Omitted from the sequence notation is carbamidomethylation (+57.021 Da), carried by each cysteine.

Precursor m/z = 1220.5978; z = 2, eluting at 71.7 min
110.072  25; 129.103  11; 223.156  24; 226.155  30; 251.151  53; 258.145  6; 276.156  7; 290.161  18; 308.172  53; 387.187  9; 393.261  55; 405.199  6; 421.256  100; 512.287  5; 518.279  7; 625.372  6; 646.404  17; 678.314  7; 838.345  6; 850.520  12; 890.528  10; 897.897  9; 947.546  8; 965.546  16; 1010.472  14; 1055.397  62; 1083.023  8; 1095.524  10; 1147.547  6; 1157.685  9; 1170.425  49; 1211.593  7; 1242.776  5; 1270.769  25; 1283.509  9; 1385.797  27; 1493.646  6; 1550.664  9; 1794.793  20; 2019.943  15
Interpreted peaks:
y(2) +EK: 276.156
y(3) +E: 405.199
y(4) +L: 518.279
y(5) +C: 678.314
y(6) +C: 838.345
y(8) +GC: 1055.397
y(9) +N(deam): 1170.425
y(10) +I: 1283.509
y(12) +PI: 1493.646
y(13) +G: 1550.664
y(15) +PF: 1794.793
y(15)(2+): 897.897
y(17) +PK: 2019.943
y(17)(2+): 1010.472
y(19)(2+) +GI: 1095.524
b(2) +HL: 251.151
b(3) +G: 308.172
b(4) +I: 421.256
b(6) +PK: 646.404
b(8) +PF: 890.528
b(9) +G: 947.546
b(11) +PI: 1157.685
b(12) +I: 1270.769
b(13) +N(deam): 1385.797
b(19)(2+): 1083.023
b(20)(2+) +E: 1147.547
y(1)-H2O: 129.103
y(2)-H2O: 258.145
y(3)-H2O: 387.187
b(3)-H2O: 290.161
a(2): 223.156
a(4): 393.261
a(12): 1242.776
p-H2O(2+): 1211.593
internal-PK: 226.155
internal-PFGPI: 512.287
internal-PFGPII: 625.372
Imm-H: 110.072
Possible identities:
- HLGIPKPFGPIIN(deam)GCCCLEEK, 0.99
Chemical formula: C107H170N28O31S3; Monoisotopic mass: 2439.1749 Da; Mass error: +2.5 ppm; Protein match: Protein-arginine deiminase type-3 (PADI3, Q9ULW8); Residues whose order the peaks leave open: H1-L2, P5-K6, P7-F8, P10-I11, G14-C15

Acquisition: The sample originates from Homo sapiens. Sample details: material: bladder tissue; method: LC-MS/MS, Q Exactive HF. Enzymatic digestion was performed using trypsin. These are HCD spectra.